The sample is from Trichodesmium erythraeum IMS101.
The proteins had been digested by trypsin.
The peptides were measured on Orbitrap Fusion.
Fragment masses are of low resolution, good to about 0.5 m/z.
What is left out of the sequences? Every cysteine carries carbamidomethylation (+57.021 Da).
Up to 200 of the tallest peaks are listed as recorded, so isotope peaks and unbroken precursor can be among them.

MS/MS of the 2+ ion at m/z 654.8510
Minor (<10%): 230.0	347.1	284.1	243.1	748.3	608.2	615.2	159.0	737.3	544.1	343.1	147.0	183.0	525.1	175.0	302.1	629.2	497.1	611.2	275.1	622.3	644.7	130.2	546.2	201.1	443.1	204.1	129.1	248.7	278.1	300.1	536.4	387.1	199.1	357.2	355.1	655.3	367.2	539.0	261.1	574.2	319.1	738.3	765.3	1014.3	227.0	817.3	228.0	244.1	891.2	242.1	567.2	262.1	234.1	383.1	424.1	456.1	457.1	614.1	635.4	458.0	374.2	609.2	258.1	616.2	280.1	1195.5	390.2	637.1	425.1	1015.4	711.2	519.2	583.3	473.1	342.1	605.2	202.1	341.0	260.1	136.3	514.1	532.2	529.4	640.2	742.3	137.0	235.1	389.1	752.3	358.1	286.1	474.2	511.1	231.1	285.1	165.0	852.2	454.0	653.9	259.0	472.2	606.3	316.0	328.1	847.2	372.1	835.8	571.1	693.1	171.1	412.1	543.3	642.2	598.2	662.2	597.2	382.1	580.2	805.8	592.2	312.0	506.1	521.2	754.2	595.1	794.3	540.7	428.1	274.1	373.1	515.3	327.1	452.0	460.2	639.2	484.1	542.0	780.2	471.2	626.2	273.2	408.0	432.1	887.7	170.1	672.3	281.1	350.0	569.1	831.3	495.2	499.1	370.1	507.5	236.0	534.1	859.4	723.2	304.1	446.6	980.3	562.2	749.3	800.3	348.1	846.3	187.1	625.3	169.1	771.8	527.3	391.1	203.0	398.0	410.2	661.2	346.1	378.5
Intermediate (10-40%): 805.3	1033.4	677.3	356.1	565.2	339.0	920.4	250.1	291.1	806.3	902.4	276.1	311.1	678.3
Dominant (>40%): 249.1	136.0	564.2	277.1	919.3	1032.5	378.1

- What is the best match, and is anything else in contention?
  #1 IYLNGALWSSGK 0.99

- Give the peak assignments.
  147.0  y1
204.1  y2
291.1  y3
378.1  y4
564.2  y5
677.3  y6
339.0  y6++
748.3  y7
805.3  y8
919.3  y9
1032.5  y10
1195.5  y11
277.1  b2
390.2  b3
902.4  y9-NH3
543.3  b5-H2O
544.1  b5-NH3
615.2  b6-NH3
249.1  a2
136.0  imm(Y)
159.0  imm(W)
565.2  y5 iso1
678.3  y6 iso1
749.3  y7 iso1
920.4  y9 iso1
1033.4  y10 iso1

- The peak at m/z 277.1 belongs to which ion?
  m/z 277.1 is b2: the first 2 residues (IY), charge 1+.

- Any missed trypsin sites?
  There are none.

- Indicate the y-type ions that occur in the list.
  y1, y2, y3, y4, y5, y6, y7, y8, y9, y10 and y11.

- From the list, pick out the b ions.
  b2 and b3.